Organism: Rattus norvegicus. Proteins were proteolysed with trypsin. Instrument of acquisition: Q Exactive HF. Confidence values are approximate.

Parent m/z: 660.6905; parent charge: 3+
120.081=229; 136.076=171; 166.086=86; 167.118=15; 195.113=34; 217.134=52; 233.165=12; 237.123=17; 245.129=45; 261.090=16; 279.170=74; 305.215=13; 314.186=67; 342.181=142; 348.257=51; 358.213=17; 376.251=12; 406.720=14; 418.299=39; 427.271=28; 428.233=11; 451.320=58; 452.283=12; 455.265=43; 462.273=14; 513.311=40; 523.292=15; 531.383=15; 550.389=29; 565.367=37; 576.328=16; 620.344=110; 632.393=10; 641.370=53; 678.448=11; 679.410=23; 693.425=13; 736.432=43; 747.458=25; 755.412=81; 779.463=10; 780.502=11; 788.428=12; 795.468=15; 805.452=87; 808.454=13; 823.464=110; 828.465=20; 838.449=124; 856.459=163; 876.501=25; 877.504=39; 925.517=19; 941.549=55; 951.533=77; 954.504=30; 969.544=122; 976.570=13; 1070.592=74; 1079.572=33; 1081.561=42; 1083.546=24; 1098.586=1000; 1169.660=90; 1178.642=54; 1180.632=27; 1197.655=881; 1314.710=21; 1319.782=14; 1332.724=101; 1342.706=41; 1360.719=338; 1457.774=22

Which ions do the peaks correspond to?
166.086 [y1]; 279.170 [y2]; 523.292 [y4]; 620.344 [y5]; 376.251 [b1]; 513.311 [b2]; 641.370 [b3]; 755.412 [b4]; 856.459 [b5]; 969.544 [b6]; 1098.586 [b7]; 1197.655 [b8]; 1360.719 [b9]; 1457.774 [b10]; 838.449 [b5-H2O]; 951.533 [b6-H2O]; 1081.561 [b7-NH3]; 1180.632 [b8-NH3]; 1342.706 [b9-H2O]; 348.257 [a1]; 828.465 [a5]; 941.549 [a6]; 1070.592 [a7]; 1169.660 [a8]; 1332.724 [a9]; 167.118 [internal-PP-CO]; 195.113 [internal-PP]; 217.134 [internal-PF-CO]; 245.129 [internal-PF]; 342.181 [internal-PPF]; 358.213 [internal-PFL]; 455.265 [internal-PPFL]; 120.081 [imm F]; 136.076 [imm Y]; 305.215 [intact tag]

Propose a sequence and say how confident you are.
{"[TMTpro]-AHQNTLEVYPPFLF": "high"}

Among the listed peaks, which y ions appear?
y1, y2, y4 and y5.